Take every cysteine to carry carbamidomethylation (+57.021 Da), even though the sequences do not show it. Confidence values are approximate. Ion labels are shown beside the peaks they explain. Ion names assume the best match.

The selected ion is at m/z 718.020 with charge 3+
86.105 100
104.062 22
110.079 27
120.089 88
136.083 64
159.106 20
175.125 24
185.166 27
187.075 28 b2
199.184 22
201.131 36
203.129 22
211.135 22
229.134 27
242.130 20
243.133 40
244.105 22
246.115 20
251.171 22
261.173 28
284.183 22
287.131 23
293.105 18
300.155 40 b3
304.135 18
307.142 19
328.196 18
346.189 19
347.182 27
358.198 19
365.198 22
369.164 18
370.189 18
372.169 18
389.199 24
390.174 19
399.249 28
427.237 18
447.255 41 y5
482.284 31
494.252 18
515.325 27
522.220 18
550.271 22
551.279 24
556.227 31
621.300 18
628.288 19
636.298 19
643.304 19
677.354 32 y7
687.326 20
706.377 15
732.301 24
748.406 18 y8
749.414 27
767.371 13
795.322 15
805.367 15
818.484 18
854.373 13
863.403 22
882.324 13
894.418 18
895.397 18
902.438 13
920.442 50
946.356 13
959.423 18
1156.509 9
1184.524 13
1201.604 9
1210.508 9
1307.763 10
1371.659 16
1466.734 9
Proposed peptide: EGLIVSINENDGYAMVSVGGK (good)
Mods: none
Theoretical neutral mass: 2151.0518 Da
Explained intensity: 9%
Protein: Small ribosomal subunit protein bS1 (rpsA, Q9ZKF6)
Location: 34-54
Protein's organism: Helicobacter pylori
Precursor neutral mass: 2151.038 Da

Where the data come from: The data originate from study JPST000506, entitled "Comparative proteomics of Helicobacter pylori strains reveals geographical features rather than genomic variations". Recorded for this sample: organism: Helicobacter pylori. The protease here was trypsin.